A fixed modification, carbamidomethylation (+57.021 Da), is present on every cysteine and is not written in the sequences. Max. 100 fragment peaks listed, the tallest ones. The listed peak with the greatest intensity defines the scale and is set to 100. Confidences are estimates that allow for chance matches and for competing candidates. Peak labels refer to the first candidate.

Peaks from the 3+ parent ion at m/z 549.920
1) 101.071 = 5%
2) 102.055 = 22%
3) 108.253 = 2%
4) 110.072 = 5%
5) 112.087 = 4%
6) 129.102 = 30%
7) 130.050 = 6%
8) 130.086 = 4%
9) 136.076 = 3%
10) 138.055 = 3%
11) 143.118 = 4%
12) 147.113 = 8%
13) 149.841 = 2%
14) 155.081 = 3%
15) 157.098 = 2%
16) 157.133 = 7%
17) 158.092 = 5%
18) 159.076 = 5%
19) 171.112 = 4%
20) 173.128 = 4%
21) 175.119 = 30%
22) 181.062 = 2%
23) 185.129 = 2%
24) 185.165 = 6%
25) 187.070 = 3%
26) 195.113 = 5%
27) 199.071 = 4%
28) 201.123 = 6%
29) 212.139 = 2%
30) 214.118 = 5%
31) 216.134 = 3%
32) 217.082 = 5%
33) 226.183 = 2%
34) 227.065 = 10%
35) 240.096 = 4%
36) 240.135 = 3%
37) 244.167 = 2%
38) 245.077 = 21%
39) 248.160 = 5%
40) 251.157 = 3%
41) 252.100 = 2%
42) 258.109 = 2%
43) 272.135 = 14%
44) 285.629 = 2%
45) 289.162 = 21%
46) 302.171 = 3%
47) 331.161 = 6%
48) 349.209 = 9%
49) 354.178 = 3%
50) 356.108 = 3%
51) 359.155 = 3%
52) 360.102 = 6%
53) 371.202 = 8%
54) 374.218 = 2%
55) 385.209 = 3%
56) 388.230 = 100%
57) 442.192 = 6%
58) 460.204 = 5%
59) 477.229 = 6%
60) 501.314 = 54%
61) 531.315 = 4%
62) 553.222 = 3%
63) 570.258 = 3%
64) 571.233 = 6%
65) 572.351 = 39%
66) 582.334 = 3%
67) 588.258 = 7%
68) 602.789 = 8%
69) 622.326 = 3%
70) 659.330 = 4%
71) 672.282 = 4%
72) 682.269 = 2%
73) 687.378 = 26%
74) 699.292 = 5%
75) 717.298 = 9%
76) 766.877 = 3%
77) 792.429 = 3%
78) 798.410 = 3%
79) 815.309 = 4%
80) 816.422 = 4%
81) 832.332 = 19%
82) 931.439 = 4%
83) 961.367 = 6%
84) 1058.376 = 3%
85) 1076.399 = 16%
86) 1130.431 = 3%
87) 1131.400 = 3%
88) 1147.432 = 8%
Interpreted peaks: y1 +R at 175.12, y2 +N at 289.16, y3 +V at 388.23, y4 +I at 501.31, y5 +A at 572.35, y6 +D at 687.38, y7 +E at 816.42, y8 +D at 931.44, b2 +KS at 216.13, b3 +D at 331.16, b4 +E at 460.20, b5 +Q at 588.26, b6 +E at 717.30, b6 2+ at 359.16, b7 +D at 832.33, b8 +E at 961.37, b9 +D at 1076.40, b10 +A at 1147.43, y1-NH3 at 158.09, y2-NH3 at 272.14, y3-NH3 at 371.20, y7-H2O at 798.41, b4-H2O at 442.19, b5-NH3 at 571.23, b5-H2O 2+ at 285.63, b6-H2O at 699.29, b7-NH3 at 815.31, int AI-CO at 157.13, int DA-CO at 159.08, int AI at 185.13, int DA at 187.07, int VN at 214.12, int DE-CO at 217.08, int DE-H2O at 227.07, int EQ-H2O at 240.10, int DE at 245.08, int EQ at 258.11, int DED at 360.10, imm. Q at 101.07, imm. E at 102.06, imm. R-NH3 at 112.09
Top hit: KSDEQEDEDAIVNR - 0.99
Modified residues: none
Theoretical neutral mass: 1646.7384 Da
Explained intensity: 72%
Bond coverage: 12 of 13
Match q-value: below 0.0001
Source protein: Limb region 1 protein homolog (LMBR1, Q8WVP7)
Protein's organism: Homo sapiens
Precursor neutral mass: 1646.738 Da
Residues whose order the peaks leave open: K1-S2

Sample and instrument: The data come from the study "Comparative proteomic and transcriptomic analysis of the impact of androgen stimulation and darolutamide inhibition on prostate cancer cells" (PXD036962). The sample was sourced from Homo sapiens. Sample conditions: strain: VCaP; material: prostate cancer cell line. Cleavage enzyme: trypsin. Precursors were fragmented using HCD; instrument: Q Exactive Plus.